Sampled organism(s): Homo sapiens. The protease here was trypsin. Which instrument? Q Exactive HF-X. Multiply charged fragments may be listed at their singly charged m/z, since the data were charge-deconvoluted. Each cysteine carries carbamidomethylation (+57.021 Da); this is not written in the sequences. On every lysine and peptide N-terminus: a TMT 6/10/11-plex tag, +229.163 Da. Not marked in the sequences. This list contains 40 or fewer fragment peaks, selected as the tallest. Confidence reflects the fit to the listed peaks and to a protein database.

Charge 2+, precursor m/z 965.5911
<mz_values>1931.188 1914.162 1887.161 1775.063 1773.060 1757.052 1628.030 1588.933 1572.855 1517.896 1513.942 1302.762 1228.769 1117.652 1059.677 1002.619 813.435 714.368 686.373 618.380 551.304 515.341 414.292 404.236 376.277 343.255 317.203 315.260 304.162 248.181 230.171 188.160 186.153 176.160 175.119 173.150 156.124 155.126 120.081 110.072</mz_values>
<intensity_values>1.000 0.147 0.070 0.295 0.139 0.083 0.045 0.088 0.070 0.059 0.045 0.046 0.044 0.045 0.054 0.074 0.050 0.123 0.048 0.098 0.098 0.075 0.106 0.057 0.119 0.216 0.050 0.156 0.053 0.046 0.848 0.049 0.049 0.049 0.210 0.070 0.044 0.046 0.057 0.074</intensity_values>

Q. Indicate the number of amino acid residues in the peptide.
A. It contains 13 residues.

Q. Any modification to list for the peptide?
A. The answer is no.

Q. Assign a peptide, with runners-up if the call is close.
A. LATLNEKLTALER 99%

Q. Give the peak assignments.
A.
y_1: 175.119
y_2: 304.162
y_7: 1059.677
y_9: 1302.762
b_1: 343.255
b_2: 414.292
b_3: 515.341
b_7: 1228.769
b_10: 1513.942
a_1: 315.260
intact tag: 230.171